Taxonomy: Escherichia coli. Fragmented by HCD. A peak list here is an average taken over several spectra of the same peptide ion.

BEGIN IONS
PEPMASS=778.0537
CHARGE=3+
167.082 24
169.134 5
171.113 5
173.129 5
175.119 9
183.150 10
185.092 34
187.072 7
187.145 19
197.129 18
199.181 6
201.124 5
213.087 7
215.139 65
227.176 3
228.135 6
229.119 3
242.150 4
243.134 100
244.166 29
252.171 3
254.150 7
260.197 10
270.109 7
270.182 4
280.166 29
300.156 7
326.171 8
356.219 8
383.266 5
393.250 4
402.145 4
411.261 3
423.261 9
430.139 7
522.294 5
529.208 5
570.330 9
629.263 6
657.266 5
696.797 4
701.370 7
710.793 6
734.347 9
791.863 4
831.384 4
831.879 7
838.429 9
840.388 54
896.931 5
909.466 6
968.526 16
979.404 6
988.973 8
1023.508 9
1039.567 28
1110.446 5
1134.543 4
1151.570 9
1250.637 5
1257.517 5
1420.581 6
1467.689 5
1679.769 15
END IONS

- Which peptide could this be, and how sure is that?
  IELPSIPDGC[+57.0215]VQNAHMFYIK [high, 99%]

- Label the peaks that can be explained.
  - 167.082: int(PS-H2O)
- 173.129: int(SI-CO)
- 185.092: int(PS)
- 201.124: int(SI)
- 213.087: int(PD)
- 215.139: a2
- 228.135: int(VQ)
- 243.134: b2
- 260.197: y2
- 270.109: int(PDG)
- 326.171: int(IPD)
- 356.219: b3
- 411.261: int(LPSI)
- 423.261: y3
- 430.139: int(PDGC[+57.0215])
- 522.294: b5-H2O
- 529.208: int(PDGC[+57.0215]V)
- 570.330: y4
- 657.266: int(PDGC[+57.0215]VQ)
- 701.370: y5
- 734.347: y12++
- 791.863: y13++
- 831.384: y14-H2O++
- 831.879: y14-NH3++
- 838.429: y6
- 840.388: y14++
- 896.931: y15++
- 909.466: y7
- 988.973: y17++
- 1023.508: y8
- 1134.543: y9-NH3
- 1151.570: y9
- 1250.637: y10
- 1467.689: y12
- 1679.769: y14

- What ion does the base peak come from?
  The peak at m/z 243.134 is assigned to b2, which represents the first 2 residues (IE), charge 1+.

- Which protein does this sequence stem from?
  dTDP-4-amino-4,6-dideoxygalactose transaminase (wecE, P27833), residues 277 to 296.

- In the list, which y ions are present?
  y2, y3, y4, y5, y6, y7, y8, y9, y10, y12, y13, y14, y15 and y17.